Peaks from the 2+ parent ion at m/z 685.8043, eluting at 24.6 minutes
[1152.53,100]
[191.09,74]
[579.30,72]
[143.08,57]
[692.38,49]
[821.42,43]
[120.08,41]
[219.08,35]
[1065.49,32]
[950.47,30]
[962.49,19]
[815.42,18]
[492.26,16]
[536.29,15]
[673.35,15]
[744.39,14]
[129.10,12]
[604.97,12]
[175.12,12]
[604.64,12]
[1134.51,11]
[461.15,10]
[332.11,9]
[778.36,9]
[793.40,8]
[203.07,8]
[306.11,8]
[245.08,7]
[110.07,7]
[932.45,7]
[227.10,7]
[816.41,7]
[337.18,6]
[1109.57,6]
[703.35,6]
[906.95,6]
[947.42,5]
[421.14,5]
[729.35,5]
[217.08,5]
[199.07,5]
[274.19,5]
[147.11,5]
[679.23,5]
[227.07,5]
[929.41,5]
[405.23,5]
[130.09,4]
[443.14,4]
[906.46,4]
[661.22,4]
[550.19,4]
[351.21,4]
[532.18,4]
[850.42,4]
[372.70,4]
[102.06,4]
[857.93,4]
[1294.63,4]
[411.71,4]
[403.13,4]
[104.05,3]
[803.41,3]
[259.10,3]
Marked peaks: imm(E) (102.06), imm(M) (104.05), y1+ (175.12), a2+ (191.09), internal-SD (203.07), b2+ (219.08), internal-EE (259.10), y2+ (274.19), b3+ (306.11), internal-SDE (332.11), b4-H2O+ (403.13), y3+ (405.23), b4+ (421.14), internal-SDEE (461.15), y4+ (492.26), b5-H2O+ (532.18), b5+ (550.19), y5+ (579.30), b6-H2O+ (661.22), b6+ (679.23), y6+ (692.38), y7-H2O+ (803.41), y7+ (821.42), y8-H2O+ (932.45), y8+ (950.47), y9+ (1065.49), y10-H2O+ (1134.51), y10+ (1152.53)
Best hit: SMSDEEISSMVR
How sure: 99%
Modified residues: none | Formula: C53H91N15O23S2 | Monoisotopic mass: 1369.5854 Da | Intensity explained: 61% | Bonds covered: 10 of 11 | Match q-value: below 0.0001
Probable co-eluting peptide: EDPEKYNAFFAAHGQGFK/3 at m/z 685.99, with y1+ (147.11), b2+ (245.08), y3+ (351.21), y5+ (536.29), y6+ (673.35), y7+ (744.39), y8+ (815.42), b8+ (947.42), y9+ (962.49), y10+ (1109.57), y12+ (1294.63)

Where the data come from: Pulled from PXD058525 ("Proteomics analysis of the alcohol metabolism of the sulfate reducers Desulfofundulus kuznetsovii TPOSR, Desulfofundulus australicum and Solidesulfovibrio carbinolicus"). Sample details: material: cells; genotype: wild type; treatment: electron donor: ethanol; dose: 20 mM; medium: sulfate basal medium with cobalt and vitamin B12; time: mid-exponential phase. enzyme=trypsin. The spectra come from Orbitrap Exploris 480, and fragmentation was by HCD.